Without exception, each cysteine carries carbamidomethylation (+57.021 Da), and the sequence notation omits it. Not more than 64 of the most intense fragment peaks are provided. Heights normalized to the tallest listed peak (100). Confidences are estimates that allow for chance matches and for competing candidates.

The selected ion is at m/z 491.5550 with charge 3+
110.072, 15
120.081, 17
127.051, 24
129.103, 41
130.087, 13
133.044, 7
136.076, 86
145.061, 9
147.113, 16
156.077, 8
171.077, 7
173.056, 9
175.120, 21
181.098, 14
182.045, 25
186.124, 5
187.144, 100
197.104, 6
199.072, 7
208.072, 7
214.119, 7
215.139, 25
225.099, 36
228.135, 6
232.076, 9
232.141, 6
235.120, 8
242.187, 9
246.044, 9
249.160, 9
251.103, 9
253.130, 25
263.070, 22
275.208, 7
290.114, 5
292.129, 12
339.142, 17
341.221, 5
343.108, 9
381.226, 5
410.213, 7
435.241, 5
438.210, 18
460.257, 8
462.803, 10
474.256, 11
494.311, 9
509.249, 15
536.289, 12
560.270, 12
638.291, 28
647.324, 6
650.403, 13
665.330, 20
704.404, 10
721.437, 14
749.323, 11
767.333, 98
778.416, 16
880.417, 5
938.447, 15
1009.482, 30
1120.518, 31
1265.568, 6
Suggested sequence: GDYQACIETCKK
Assignment confidence: firm, 99%
Calculated mass: 1471.6436 Da | Precursor error: -0.3 ppm | Intensity explained: 31% | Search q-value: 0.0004 | Order taken from the database: G1-D2, Y3-Q4
Peak assignments: 136.076 = Y immonium, 129.103 = y1-H2O, 1120.518 = y9-NH3, 1009.482 = y8, 665.330 = y5, 778.416 = y6, 147.113 = y1, 938.447 = y7, 130.087 = y1-NH3, 560.270 = y9-H2O^2+, 536.289 = y4, 173.056 = b2, 145.061 = a2, 275.208 = y2, 133.044 = C(cam) immonium, 647.324 = y5-H2O, 435.241 = y3

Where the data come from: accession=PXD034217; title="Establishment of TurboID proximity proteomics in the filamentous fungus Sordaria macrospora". The origin of the sample is Sordaria macrospora. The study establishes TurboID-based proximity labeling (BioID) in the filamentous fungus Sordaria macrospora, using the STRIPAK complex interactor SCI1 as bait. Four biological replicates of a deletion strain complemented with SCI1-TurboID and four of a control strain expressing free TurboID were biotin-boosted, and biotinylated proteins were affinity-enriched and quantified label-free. Conditions of this sample: material: mycelium; medium: Sordaria Westergaard's medium with 50 nM biotin and 40 mg/L arginine; time: 4 days growth; treatment: biotin boost 10 µM, 30 min; extract: biotin affinity purification (Strep-Tactin). The digestion used trypsin. Instrument = Q Exactive HF. Processing: isotope clusters collapsed and converted to charge 1; other peaks left as measured.